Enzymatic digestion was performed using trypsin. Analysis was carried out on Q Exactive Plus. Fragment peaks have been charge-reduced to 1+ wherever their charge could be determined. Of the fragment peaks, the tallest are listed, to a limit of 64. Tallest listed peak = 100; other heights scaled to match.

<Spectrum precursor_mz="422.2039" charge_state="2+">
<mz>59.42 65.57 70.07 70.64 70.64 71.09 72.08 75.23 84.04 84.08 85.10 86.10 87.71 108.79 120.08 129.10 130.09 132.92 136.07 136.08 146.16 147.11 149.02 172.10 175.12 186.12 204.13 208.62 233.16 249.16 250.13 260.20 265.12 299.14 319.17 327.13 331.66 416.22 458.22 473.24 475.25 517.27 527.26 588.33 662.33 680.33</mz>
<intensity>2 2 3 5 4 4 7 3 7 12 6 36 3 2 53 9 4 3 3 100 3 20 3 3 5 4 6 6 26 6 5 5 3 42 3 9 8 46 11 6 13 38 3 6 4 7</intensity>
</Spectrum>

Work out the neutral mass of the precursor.
The neutral mass is 842.393 Da, from (m/z − 1.00728) × 2.

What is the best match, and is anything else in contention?
1) YYTPSGR (99%)

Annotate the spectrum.
70.07: immonium P
136.08: immonium Y
175.12: y1
208.62: y4++
250.13: y5-H2O++
265.12: internal-YT
299.14: a2
319.17: y3
327.13: b2
331.66: y6-H2O++
416.22: y4
517.27: y5
662.33: y6-H2O
680.33: y6